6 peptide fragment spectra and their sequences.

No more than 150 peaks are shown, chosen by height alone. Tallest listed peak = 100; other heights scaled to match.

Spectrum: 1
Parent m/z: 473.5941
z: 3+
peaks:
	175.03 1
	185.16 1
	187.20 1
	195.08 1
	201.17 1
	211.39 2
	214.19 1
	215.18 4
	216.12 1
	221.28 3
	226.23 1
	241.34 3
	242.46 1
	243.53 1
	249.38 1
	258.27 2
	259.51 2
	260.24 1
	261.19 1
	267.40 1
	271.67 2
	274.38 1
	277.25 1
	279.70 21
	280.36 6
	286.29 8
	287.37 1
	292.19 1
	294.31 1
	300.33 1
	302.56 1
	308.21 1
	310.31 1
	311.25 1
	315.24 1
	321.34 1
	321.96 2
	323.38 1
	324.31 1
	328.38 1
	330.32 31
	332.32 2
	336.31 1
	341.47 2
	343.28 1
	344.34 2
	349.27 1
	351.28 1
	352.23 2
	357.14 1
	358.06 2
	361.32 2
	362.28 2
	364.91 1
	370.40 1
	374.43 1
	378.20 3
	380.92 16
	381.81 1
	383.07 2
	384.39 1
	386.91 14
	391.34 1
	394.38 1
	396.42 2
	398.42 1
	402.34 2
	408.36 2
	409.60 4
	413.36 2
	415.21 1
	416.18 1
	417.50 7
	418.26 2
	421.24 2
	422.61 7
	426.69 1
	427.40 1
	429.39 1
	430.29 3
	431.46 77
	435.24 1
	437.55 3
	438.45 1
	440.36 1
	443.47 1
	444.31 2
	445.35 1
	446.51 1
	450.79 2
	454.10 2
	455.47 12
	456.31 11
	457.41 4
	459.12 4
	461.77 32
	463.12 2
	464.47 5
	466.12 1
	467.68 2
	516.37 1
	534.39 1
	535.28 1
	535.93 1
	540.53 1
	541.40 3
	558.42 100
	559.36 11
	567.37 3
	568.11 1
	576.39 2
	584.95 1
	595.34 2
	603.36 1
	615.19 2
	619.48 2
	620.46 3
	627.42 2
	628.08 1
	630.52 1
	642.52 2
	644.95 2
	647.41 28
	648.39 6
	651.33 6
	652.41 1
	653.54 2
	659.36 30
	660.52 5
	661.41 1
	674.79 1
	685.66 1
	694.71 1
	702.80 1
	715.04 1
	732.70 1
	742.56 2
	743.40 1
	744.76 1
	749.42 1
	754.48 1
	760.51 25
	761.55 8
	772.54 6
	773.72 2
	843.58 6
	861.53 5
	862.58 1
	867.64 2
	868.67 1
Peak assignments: 332.32 y3, 558.42 y5, 279.70 y5++, 659.36 y6, 330.32 y6++, 772.54 y7, 386.91 y7++, 567.37 y10++, 286.29 b2, 647.41 b5, 760.51 b6, 380.92 b6++, 861.53 b7, 431.46 b7++, 843.58 b7-H2O, 559.36 y5 M+1, 648.39 b5 M+1, 761.55 b6 M+1, 773.72 y7 M+1, 862.58 b7 M+1
Proposed peptide: VWTFIITPEANK - 99%
Modified residues: none
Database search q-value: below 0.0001
Neutral mass: 1417.760 Da

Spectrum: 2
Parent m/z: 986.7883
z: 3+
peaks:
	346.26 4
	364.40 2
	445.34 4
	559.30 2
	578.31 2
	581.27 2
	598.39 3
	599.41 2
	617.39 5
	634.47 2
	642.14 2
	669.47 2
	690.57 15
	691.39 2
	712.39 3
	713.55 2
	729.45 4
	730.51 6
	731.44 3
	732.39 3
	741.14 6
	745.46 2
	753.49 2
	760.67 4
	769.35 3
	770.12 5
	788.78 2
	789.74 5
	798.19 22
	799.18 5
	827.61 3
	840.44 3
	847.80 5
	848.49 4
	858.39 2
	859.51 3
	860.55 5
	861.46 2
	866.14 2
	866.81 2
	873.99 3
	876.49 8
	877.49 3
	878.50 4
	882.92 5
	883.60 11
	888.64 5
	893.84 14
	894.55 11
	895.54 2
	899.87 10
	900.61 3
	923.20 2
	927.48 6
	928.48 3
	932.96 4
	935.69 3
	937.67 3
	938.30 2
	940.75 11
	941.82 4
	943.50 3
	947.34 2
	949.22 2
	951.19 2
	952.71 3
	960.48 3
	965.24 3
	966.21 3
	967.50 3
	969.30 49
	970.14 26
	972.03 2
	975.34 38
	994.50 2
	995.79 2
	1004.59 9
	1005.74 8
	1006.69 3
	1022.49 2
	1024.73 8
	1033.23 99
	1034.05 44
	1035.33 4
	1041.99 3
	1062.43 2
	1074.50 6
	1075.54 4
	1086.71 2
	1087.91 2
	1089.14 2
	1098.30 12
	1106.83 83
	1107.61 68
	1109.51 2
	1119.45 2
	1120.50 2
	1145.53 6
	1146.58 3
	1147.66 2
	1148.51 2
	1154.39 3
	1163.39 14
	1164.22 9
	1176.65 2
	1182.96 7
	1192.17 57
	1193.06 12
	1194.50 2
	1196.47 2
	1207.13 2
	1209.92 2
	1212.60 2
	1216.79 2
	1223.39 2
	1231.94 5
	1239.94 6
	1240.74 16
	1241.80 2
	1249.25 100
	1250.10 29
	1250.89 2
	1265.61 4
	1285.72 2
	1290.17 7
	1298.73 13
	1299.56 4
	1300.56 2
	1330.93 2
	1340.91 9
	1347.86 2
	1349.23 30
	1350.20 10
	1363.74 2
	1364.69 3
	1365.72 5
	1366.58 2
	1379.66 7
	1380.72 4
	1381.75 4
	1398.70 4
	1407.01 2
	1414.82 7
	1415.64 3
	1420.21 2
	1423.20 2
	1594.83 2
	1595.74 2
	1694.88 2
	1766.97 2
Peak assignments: 753.49 y7, 840.44 y8, 927.48 y9, 1074.50 y10, 1145.53 y11, 1379.66 y13, 690.57 y13++, 769.35 y15++, 1594.83 y16, 798.19 y16++, 882.92 y18++, 940.75 y19++, 969.30 y20++, 1004.59 y21++, 1033.23 y22++, 1106.83 y23++, 1163.39 y24++, 899.87 y28+++, 894.55 b8, 1022.49 b10, 1364.69 b14, 1249.25 b26++, 895.54 b8 M+1, 928.48 y9 M+1, 1075.54 y10 M+1, 1146.58 y11 M+1, 1380.72 y13 M+1, 1595.74 y16 M+1
Proposed peptide: MMTVNGLFGAGDAVGGTPHAFSSGSFTEGR - 99%
Modified residues: none
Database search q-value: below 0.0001
Neutral mass: 2957.343 Da

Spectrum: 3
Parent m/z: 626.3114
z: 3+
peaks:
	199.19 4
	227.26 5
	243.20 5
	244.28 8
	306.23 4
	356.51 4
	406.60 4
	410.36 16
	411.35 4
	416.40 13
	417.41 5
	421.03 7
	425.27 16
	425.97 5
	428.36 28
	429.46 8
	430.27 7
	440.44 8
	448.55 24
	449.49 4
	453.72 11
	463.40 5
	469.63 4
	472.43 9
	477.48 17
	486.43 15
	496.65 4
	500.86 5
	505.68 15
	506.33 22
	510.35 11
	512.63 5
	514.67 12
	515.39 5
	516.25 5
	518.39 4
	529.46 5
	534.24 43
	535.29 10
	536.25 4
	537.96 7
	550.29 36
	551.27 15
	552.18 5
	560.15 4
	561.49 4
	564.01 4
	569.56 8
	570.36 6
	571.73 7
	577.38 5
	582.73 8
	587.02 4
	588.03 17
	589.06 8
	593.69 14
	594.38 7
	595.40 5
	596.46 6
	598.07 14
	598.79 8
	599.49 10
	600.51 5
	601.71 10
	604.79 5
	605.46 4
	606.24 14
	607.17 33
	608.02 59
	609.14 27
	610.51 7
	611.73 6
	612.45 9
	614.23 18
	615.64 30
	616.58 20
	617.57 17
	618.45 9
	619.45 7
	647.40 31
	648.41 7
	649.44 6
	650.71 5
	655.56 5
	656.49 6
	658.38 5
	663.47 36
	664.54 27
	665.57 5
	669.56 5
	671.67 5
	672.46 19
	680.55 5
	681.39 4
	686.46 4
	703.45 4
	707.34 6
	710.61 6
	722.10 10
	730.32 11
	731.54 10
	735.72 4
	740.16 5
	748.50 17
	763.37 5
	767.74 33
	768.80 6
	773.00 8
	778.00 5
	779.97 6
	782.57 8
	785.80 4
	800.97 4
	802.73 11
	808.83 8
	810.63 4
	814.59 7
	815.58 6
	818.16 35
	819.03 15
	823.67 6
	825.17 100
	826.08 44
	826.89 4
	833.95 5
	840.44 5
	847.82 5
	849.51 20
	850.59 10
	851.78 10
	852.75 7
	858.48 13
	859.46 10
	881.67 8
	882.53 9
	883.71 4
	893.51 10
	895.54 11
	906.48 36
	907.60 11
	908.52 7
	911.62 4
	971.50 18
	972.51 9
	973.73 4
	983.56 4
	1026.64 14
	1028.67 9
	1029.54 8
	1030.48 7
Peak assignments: 550.29 y4, 663.47 y5, 849.51 y6, 425.27 y6++, 906.48 y7, 453.72 y7++, 510.35 y8++, 818.16 y14++, 882.53 y15++, 243.20 b2, 858.48 b8, 971.50 b9, 486.43 b9++, 608.02 b11++, 722.10 b13++, 551.27 y4 M+1, 850.59 y6 M+1, 907.60 y7 M+1, 972.51 b9 M+1
Proposed peptide: LEGDRDATLGWIDIM[Oxidation]R - 99%
Modified residues: oxidation on M15
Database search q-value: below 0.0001
Neutral mass: 1875.912 Da

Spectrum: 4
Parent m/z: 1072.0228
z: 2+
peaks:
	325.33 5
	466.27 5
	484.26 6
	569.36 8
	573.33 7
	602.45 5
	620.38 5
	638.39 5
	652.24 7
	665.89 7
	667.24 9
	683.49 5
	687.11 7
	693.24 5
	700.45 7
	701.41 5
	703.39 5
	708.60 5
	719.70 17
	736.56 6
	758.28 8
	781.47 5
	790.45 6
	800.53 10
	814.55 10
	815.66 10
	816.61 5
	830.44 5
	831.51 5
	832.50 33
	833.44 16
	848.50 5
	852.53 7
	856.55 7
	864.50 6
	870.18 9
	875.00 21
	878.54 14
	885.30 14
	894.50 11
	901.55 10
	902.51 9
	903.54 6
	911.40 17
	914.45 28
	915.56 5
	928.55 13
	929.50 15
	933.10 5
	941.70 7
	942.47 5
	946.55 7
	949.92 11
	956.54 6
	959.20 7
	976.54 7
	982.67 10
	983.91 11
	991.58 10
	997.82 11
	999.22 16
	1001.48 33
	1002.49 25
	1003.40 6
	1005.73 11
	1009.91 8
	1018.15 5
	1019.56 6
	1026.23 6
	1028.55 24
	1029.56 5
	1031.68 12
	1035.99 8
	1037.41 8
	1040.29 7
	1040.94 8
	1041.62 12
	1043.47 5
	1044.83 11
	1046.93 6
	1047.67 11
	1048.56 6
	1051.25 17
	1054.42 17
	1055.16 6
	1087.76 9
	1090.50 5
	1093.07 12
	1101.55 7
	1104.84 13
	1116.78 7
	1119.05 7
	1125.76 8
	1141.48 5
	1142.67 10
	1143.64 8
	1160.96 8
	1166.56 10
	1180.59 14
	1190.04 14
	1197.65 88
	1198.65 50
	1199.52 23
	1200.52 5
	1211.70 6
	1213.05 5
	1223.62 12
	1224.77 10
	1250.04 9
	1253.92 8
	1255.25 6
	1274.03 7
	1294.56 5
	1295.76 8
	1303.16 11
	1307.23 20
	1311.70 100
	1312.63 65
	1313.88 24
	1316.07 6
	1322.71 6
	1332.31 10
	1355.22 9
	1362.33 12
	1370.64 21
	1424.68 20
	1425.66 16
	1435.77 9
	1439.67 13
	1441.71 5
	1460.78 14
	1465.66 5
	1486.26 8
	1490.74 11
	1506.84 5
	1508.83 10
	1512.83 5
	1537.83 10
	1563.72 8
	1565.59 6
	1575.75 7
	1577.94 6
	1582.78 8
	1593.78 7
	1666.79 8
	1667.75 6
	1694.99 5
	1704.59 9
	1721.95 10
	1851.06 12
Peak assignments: 800.53 y6, 914.45 y7, 1001.48 y8, 1197.65 y10, 1311.70 y11, 1424.68 y12, 1537.83 y13, 1666.79 y14, 832.50 b7, 946.55 b8, 1043.47 b9, 1142.67 b10, 1506.84 b13, 1593.78 b14, 1721.95 b15, 620.38 y5-NH3, 1180.59 y10-NH3, 1294.56 y11-NH3, 814.55 b7-H2O, 928.55 b8-H2O, 929.50 b8-NH3, 1211.70 b11-H2O, 1575.75 b14-H2O, 833.44 b7 M+1, 915.56 y7 M+1, 1002.49 y8 M+1, 1143.64 b10 M+1, 1198.65 y10 M+1, 1312.63 y11 M+1, 1425.66 y12 M+1, 1667.75 y14 M+1
Proposed peptide: VFETELINPVSNYSQQM[Oxidation]K - 99%
Modified residues: oxidation on M17
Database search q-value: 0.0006
Neutral mass: 2142.031 Da

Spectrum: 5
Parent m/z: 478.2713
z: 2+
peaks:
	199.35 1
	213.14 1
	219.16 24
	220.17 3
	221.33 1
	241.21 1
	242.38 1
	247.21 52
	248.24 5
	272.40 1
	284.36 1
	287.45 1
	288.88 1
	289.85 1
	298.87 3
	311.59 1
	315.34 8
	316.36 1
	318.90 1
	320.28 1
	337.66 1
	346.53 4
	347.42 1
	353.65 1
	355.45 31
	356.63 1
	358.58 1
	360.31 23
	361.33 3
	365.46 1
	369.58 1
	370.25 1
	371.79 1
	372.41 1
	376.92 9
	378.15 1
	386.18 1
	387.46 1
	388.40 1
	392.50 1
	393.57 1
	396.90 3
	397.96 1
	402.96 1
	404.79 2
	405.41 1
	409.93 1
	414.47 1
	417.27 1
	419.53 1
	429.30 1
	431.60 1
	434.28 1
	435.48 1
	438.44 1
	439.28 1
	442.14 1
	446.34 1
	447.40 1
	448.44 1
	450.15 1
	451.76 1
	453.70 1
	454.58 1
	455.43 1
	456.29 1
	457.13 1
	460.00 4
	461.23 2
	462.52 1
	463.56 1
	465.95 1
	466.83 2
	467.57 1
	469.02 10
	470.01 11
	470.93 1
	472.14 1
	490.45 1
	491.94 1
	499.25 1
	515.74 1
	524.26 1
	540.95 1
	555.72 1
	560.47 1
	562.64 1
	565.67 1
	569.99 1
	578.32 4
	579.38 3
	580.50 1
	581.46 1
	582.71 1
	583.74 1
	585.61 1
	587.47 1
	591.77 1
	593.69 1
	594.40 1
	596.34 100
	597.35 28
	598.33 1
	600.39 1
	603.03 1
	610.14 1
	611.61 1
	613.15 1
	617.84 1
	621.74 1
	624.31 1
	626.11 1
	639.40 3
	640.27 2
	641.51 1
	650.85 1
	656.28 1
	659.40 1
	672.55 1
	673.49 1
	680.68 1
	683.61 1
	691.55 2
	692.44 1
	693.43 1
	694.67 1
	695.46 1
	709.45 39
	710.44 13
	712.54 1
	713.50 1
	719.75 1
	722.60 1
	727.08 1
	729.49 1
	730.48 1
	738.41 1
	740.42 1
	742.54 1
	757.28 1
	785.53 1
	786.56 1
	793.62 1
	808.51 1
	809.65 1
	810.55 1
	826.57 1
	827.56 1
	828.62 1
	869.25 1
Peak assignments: 596.34 y5, 298.87 y5++, 709.45 y6, 355.45 y6++, 247.21 b2, 360.31 b3, 578.32 y5-H2O, 219.16 a2, 469.02 parent-H2O++, 361.33 b3 M+1, 597.35 y5 M+1, 710.44 y6 M+1
Proposed peptide: FVIPTNHK - 98%
Modified residues: none
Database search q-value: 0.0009
Neutral mass: 954.528 Da

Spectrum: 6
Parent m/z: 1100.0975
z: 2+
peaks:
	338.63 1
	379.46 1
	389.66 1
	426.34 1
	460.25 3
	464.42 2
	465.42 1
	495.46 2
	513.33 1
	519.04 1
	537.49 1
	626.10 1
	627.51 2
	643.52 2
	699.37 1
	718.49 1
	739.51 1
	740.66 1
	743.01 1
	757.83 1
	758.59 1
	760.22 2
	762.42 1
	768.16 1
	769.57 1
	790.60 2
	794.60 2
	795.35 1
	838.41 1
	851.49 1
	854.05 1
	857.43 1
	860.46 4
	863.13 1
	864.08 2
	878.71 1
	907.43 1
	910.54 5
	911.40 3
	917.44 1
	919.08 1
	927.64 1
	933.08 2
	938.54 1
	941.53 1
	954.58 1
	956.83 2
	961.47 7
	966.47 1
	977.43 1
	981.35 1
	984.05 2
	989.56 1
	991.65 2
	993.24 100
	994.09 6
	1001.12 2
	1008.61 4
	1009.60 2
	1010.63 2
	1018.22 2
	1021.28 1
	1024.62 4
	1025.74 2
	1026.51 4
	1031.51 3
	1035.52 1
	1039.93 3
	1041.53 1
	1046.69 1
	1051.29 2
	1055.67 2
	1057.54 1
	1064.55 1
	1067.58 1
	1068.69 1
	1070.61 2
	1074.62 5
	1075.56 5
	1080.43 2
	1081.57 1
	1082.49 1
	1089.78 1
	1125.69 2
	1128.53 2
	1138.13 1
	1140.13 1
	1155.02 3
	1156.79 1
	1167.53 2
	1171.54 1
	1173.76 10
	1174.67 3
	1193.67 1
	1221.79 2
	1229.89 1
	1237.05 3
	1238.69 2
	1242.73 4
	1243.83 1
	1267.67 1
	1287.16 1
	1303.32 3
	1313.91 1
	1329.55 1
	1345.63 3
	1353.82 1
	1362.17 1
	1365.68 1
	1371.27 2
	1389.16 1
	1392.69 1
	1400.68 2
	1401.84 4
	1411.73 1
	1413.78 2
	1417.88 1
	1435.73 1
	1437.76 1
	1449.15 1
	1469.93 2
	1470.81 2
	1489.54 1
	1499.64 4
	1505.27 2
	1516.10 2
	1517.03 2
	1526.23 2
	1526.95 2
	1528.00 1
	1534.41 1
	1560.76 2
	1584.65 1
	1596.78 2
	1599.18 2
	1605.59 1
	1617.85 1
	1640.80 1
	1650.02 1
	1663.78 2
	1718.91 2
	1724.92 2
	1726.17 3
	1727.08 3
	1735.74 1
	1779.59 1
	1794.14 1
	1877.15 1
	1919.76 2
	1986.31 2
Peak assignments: 460.25 y5, 860.46 y9, 961.47 y10, 1074.62 y11, 1173.76 y12, 1400.68 y14, 993.24 y20++, 1026.51 b10, 984.05 y20-H2O++, 464.42 b5-H2O, 1008.61 b10-H2O, 1174.67 y12 M+1
Proposed peptide: TIPGITTDNIVITATDIAGNAK - 90%
Modified residues: none
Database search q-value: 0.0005
Neutral mass: 2198.180 Da

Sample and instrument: The study's record names Bathymodiolus thermophilus and Bathymodiolus azoricus. Experimental condition: material: gill tissue. Proteolysis: trypsin. Fragment m/z values are accurate only to about 0.5.